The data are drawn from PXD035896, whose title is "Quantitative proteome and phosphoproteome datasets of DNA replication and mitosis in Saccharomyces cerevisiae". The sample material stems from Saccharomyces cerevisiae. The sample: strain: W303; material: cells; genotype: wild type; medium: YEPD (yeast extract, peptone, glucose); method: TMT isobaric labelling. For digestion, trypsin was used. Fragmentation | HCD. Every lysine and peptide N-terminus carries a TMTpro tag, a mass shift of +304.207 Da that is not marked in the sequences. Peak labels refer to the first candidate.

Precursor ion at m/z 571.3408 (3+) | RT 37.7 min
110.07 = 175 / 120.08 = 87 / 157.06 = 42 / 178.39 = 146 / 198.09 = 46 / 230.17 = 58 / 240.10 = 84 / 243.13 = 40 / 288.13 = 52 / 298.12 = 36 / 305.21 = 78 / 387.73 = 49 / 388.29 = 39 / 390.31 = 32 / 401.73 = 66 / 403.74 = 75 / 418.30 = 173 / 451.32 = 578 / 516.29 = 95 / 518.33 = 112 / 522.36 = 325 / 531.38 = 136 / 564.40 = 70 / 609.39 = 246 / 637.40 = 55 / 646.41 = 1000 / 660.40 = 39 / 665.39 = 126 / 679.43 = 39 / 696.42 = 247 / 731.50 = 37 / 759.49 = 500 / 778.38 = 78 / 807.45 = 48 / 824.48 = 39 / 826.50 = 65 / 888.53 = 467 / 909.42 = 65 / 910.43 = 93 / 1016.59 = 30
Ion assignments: [(451.32, "y1 +K"), (522.36, "y2 +A"), (609.39, "y3 +S"), (696.42, "y4 +S"), (824.48, "y5 +Q"), (418.30, "b1 +L"), (531.38, "b2 +L"), (646.41, "b3 +D"), (759.49, "b4 +L"), (888.53, "b5 +E"), (1016.59, "b6 +Q"), (807.45, "y5-NH3"), (403.74, "y5-H2O 2+"), (390.31, "a1"), (731.50, "a4"), (243.13, "int. LE"), (305.21, "whole tag")]
Sequence: LLDLEQSSAK
Certainty: almost certain
Alternatives: none
Modifications: only the fixed ones
Chemical formula: C63[13C]14H132N14[15N]4O24
Precursor mass error: -0.4 ppm
Protein match: Protein CASP (COY1, P34237)
Location: 147-156
Organism: Saccharomyces cerevisiae